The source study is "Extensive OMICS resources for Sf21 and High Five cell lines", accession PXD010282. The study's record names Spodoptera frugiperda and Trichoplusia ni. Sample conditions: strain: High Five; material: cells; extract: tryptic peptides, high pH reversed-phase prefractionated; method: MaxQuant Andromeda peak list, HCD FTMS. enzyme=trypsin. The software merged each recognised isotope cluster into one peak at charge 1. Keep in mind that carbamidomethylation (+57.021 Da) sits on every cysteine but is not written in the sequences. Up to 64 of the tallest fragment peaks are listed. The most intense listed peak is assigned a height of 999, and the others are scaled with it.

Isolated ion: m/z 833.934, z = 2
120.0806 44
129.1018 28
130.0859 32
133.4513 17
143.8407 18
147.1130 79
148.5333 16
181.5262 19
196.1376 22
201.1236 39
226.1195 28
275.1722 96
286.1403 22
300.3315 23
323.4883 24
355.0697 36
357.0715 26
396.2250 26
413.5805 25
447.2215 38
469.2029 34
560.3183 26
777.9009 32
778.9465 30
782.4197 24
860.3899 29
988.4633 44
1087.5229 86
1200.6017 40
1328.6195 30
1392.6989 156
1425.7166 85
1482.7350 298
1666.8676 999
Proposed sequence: LAGPQLVQMFIGDGAK and a sodium ion in place of a proton (+21.982 Da), position not fixed by the fragments
Conf.: 0.90
Labelled peaks: 120.0806 -> immonium F, 129.1018 -> y1-H2O, 130.0859 -> y1-NH3, 147.1130 -> y1, 201.1236 -> y2-NH3, 226.1195 -> internal PQ, 275.1722 -> y3, 396.2250 -> internal GPQL, 469.2029 -> y5, 860.3899 -> y8, 988.4633 -> y9, 1087.5229 -> y10, 1200.6017 -> y11, 1392.6989 -> b13, 1425.7166 -> y13, 1482.7350 -> y14, 1666.8676 -> precursor